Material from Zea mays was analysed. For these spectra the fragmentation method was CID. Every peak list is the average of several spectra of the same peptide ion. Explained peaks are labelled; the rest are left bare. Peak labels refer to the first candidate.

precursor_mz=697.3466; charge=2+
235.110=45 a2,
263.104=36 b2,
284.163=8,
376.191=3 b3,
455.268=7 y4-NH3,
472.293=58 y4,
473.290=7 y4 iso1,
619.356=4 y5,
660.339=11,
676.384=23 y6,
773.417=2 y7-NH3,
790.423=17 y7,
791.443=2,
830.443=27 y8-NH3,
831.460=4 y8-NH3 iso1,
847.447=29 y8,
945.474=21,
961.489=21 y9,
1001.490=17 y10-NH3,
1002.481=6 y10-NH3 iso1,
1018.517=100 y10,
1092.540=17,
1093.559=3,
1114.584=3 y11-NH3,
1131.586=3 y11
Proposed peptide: DFIGNGNGFPSLR 99%
Explained intensity: 87%
Residues the ladder does not order: D1-F2, P10-R13